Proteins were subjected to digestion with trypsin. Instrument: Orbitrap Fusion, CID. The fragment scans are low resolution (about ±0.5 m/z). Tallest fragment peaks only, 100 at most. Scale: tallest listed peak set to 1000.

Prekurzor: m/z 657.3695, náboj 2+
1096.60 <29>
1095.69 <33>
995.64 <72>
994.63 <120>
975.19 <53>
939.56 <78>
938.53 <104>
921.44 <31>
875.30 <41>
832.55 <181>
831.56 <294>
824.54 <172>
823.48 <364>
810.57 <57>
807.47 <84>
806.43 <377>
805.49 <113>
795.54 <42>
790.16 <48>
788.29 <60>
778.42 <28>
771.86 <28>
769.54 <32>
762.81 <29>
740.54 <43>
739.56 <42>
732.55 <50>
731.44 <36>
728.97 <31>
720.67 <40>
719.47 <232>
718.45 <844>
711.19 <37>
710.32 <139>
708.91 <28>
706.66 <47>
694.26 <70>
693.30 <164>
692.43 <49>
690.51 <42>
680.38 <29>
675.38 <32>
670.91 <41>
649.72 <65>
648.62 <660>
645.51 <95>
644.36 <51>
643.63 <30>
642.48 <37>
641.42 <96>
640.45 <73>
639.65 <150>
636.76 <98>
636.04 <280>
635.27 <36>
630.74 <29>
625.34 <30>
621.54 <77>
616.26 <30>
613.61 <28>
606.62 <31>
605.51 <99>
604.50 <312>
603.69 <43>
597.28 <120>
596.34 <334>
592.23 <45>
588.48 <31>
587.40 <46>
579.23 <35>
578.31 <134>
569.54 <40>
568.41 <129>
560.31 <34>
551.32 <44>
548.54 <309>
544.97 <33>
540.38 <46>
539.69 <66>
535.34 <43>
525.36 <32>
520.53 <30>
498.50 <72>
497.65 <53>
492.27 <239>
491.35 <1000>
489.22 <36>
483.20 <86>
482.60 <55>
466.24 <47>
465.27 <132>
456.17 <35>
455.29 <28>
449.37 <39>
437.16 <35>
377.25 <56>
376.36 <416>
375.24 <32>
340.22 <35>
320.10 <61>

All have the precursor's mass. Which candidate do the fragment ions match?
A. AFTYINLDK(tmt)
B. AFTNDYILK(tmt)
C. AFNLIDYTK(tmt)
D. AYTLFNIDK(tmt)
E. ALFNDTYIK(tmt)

Answer: A
Number of matched b and y ions: 16 for A, 9 for B, 7 for C, 11 for D and 6 for E.

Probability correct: 0.99
Peak assignments: 376.36 [y1]; 377.25 [y1 M+1]; 465.27 [b4-H2O]; 466.24 [b4-H2O M+1]; 483.20 [b4]; 491.35 [y2]; 492.27 [y2 M+1]; 548.54 [y7^2]; 578.31 [b5-H2O]; 579.23 [b5-H2O M+1]; 587.40 [y3-NH3]; 596.34 [b5]; 597.28 [b5 M+1]; 604.50 [y3]; 605.51 [y3 M+1]; 648.62 [p-H2O^2]; 692.43 [b6-H2O]; 693.30 [b6-NH3]; 694.26 [b6-NH3 M+1]; 710.32 [b6]; 711.19 [b6 M+1]; 718.45 [y4]; 719.47 [y4 M+1]; 805.49 [b7-H2O]; 806.43 [b7-NH3]; 807.47 [b7-NH3 M+1]; 823.48 [b7]; 824.54 [b7 M+1]; 831.56 [y5]; 832.55 [y5 M+1]; 921.44 [b8-NH3]; 938.53 [b8]; 939.56 [b8 M+1]; 994.63 [y6]; 995.64 [y6 M+1]; 1095.69 [y7]; 1096.60 [y7 M+1]